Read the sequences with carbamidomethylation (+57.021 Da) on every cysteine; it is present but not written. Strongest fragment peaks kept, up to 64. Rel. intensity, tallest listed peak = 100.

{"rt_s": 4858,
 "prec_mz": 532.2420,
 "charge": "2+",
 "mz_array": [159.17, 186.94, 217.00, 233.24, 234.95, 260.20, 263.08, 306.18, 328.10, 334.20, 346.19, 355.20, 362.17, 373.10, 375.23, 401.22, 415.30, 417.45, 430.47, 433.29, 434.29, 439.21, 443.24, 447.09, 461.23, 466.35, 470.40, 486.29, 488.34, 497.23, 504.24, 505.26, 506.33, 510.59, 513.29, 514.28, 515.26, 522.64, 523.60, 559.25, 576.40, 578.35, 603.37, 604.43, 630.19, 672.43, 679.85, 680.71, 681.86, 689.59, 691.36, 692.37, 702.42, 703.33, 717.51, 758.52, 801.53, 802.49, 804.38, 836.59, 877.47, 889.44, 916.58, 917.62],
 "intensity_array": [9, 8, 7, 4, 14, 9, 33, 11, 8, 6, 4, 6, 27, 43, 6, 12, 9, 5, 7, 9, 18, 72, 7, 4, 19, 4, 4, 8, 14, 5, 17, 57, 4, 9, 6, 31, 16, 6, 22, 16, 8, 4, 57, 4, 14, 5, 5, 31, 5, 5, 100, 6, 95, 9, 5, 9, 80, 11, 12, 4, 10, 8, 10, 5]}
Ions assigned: y2 +MR at 306.18, y3 +Q at 434.29, y4 +A at 505.26, y5 +W at 691.36, y5 2+ at 346.19, y6 +W at 877.47, y6 2+ at 439.21, b3 +DAW at 373.10, b4 +W at 559.25, b5 +A at 630.19, b7 +QM at 889.44, y4-NH3 at 488.34, b3-H2O at 355.20, precursor-H2O 2+ at 523.60, y4 13C at 506.33, y5 13C at 692.37
Top hit: DAWWAQMR
Match confidence: confident, 99%
Mods: none
Molecular formula: C48H66N14O12S
Monoisotopic mass: 1062.4705 Da
Share of listed intensity explained: 38%
Bond coverage: 6 of 7
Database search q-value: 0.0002
Organism: Myxococcus xanthus
Precursor neutral mass: 1062.469 Da

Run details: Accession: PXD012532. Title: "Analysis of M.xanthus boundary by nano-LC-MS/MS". This sample is of Myxococcus xanthus DK 1622 origin. Recorded for this sample: strain: DK1622; material: colony cells from interaction zone; medium: CTT agar (1.5%); pairing: wild type with wild type (non-boundary); genotype: wild type. Protease used: trypsin. Precursors were fragmented using CID; instrument: LTQ Orbitrap Velos. Fragment tolerance: 0.5 m/z.